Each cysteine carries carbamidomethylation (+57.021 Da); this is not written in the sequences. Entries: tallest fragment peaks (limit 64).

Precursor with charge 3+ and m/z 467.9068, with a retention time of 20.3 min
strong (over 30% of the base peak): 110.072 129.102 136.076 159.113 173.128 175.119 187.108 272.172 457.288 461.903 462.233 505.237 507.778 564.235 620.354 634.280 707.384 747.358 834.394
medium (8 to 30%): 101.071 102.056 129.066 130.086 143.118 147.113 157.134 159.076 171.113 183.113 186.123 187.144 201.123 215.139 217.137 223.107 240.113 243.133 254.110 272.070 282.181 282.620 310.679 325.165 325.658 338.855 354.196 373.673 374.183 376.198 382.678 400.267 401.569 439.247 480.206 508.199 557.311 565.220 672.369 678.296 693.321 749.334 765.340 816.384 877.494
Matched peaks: 101.071 [a1], 110.072 [imm H], 136.076 [imm Y], 143.118 [internal GI-CO], 171.113 [internal GI], 173.128 [internal IS-CO], 175.119 [y1], 183.113 [internal IS-H2O], 186.123 [internal GK], 201.123 [internal IS], 254.110 [b4-H2O++], 272.070 [b2-NH3], 272.172 [y2], 282.620 [b5-H2O++], 310.679 [y5++], 338.855 [y9+++], 354.196 [y6++], 382.678 [b7-H2O++], 400.267 [y3], 439.247 [y8++], 457.288 [y4], 461.903 [precursor-H2O+++], 462.233 [precursor-NH3+++], 507.778 [y9++], 508.199 [b4-NH3], 557.311 [y10++], 564.235 [b5-H2O], 565.220 [b5-NH3], 620.354 [y5], 678.296 [b6-NH3], 707.384 [y6], 765.340 [b7-NH3], 877.494 [y8]
Suggested sequence: QCVHGISYGKPR (prob. 0.99)
Elemental formula: C60H96N20O17S
Theoretical neutral mass: 1400.6983 Da
Intensity explained: 56%
From protein: Ribosomal protein L15 (GL50803_008001, A8B8Z6)
Protein positions: 74-85
Observed mass: 1400.699 Da

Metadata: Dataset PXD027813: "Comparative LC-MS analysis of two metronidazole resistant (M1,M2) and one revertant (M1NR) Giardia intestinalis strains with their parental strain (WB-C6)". The analysed material came from Giardia lamblia ATCC 50803. Sample conditions: material: trophozoite cells; medium: TYI-S-33; strain: WB-C6; genotype: parental, metronidazole sensitive. Proteolysis: trypsin. MS instrument: Q Exactive Plus | fragmentation: HCD.